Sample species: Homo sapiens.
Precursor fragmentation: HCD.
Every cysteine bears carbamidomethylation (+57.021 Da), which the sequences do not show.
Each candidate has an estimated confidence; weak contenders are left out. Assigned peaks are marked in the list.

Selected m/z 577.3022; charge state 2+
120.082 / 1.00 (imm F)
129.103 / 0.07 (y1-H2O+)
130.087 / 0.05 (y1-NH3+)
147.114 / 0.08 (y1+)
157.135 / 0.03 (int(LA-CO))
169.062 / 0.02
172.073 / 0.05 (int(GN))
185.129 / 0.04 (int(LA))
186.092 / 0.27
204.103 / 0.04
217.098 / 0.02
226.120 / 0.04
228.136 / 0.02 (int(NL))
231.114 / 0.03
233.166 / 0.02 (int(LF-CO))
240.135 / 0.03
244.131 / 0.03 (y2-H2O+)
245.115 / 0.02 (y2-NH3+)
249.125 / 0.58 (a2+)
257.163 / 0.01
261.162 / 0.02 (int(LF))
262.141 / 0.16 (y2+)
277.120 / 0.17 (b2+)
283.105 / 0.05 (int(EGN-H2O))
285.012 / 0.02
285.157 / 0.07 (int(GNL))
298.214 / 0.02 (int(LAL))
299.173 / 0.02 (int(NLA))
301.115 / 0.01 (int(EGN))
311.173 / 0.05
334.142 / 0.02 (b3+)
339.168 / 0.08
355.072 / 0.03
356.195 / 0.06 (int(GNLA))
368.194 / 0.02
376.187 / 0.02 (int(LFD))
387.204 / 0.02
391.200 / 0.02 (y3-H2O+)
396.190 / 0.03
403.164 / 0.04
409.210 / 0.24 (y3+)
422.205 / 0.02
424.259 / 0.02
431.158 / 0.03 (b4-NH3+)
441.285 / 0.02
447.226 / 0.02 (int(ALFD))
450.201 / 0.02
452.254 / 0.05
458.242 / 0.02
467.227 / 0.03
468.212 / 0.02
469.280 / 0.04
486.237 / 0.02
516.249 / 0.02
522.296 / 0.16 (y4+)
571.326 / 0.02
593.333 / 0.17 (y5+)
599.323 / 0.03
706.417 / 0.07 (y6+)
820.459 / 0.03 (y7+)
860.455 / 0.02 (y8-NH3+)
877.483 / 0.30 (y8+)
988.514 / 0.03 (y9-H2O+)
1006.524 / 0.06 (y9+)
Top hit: FEGNLALFDK - 99%
Chemical formula: C54H80N12O16; Calculated monoisotopic mass: 1152.5815 Da; Precursor error: +7.2 ppm; Matched intensity: 78%; Measured neutral mass: 1152.590 Da; Residues the ladder does not order: none